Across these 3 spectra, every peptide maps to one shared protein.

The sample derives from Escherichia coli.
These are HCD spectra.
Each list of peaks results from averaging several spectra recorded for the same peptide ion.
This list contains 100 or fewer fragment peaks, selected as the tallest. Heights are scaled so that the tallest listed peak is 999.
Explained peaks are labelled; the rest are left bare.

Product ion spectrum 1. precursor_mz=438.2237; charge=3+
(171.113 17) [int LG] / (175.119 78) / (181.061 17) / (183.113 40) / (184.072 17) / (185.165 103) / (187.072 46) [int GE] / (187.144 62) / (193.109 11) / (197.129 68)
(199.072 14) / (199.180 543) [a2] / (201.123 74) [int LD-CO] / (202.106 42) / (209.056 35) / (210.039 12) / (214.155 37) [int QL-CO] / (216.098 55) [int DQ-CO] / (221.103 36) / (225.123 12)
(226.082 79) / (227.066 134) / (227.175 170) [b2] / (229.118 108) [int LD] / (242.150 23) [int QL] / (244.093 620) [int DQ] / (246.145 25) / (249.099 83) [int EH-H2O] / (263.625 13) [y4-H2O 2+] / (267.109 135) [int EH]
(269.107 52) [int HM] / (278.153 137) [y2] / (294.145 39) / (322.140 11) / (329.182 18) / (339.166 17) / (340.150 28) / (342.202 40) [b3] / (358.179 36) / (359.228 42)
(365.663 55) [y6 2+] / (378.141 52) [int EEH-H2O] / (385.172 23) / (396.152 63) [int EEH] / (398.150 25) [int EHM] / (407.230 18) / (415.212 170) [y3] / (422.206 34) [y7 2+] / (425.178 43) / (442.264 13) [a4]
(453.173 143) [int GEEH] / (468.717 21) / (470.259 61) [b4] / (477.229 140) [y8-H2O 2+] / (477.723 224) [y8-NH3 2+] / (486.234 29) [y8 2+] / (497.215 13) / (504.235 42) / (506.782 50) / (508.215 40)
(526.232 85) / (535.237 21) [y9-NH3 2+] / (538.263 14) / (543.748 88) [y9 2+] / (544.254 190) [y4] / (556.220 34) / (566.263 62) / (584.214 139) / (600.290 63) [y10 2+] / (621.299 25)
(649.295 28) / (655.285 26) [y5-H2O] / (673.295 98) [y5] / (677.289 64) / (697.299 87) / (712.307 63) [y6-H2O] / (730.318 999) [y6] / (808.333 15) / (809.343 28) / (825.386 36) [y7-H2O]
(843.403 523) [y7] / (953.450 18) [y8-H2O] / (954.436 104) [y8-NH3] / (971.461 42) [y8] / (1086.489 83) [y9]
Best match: ILDQLGEEHMK, firm

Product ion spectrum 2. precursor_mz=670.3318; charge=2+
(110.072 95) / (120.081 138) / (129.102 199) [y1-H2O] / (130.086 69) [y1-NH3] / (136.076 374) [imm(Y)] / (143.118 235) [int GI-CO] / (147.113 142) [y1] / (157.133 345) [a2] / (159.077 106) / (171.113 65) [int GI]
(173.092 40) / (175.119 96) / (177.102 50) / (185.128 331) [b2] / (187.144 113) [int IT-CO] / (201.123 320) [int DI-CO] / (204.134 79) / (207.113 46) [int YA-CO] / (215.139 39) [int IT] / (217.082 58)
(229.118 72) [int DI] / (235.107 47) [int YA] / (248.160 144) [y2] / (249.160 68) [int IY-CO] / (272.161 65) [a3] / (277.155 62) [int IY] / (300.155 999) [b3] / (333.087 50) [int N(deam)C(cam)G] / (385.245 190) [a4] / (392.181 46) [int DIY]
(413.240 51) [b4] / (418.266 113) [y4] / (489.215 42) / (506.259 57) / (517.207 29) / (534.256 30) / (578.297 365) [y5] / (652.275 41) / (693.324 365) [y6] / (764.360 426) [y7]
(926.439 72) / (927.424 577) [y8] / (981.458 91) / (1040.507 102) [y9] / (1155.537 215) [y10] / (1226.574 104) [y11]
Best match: IADIYAN(deam)C(cam)GITK, firm

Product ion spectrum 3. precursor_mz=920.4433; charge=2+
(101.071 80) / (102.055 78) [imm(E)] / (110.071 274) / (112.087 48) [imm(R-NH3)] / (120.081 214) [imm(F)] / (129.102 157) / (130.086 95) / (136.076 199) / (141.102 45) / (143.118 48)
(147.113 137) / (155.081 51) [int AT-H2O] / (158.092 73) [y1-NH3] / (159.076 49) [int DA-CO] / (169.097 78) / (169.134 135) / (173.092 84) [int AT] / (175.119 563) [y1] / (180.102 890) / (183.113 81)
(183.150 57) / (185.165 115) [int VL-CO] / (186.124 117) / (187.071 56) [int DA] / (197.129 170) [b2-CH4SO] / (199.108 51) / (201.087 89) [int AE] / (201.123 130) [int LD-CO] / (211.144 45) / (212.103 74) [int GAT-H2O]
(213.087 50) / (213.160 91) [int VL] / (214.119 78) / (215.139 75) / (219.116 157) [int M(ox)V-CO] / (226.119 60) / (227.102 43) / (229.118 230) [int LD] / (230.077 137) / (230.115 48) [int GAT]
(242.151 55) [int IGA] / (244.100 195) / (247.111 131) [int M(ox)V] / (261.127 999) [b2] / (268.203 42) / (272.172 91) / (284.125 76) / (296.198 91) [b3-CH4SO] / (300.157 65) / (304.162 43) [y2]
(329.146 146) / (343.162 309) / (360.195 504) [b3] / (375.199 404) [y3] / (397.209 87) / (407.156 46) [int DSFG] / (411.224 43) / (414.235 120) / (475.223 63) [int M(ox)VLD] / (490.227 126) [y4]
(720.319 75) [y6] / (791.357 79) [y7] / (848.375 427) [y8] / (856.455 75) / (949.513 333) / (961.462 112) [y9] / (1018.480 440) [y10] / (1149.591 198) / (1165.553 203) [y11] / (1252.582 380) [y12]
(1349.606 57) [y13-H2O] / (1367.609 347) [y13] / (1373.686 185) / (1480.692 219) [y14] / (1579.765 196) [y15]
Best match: IM(ox)VLDSFGIGATEDAER, firm

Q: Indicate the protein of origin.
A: Phosphopentomutase (deoB, P0A6K6).

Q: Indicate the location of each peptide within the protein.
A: IMVLDSFGIGATEDAER (6-22), ILDQLGEEHMK (152-162), IADIYANCGITK (260-271).

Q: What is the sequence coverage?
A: 40/407 residues (10%).